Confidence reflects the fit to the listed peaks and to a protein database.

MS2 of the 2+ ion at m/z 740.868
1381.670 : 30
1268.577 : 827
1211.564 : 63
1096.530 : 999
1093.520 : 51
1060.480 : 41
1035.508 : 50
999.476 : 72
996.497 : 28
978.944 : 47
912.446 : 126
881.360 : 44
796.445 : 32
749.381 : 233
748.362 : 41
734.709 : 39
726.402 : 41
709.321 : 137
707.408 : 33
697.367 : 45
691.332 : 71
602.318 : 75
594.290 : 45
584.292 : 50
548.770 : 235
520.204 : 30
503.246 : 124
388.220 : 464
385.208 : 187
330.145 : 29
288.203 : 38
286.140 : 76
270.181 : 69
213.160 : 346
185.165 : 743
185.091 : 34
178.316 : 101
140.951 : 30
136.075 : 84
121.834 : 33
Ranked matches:
* VIGDPSYFVDPSGK	99%
Chemical formula: C68H101N15O22; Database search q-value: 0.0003; Measured neutral mass: 1479.721 Da
What each peak is: 388.220 [y4]; 503.246 [y5 +D]; 602.318 [y6 +V]; 749.381 [y7 +F]; 912.446 [y8 +Y]; 999.476 [y9 +S]; 1096.530 [y10 +P]; 548.770 [y10++]; 1211.564 [y11 +D]; 1268.577 [y12 +G]; 1381.670 [y13 +I]; 691.332 [y13++]; 213.160 [b2 +VI]; 270.181 [b3 +G]; 385.208 [b4 +D]; 1093.520 [b10]; 185.165 [a2]; 185.091 [int(PS)]; 286.140 [int(IGD)]; 594.290 [int(PSYFV)]; 709.321 [int(PSYFVD)]; 136.075 [imm(Y)]

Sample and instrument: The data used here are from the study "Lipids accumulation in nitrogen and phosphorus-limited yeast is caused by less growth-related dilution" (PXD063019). Species in the dataset: Yarrowia lipolytica and Rhodotorula toruloides. Recorded for this sample: strain: IFO0880; material: cells; method: label-free data-dependent acquisition, Orbitrap Fusion Lumos. Protein digestion was performed with trypsin. Method used for fragmentation: HCD.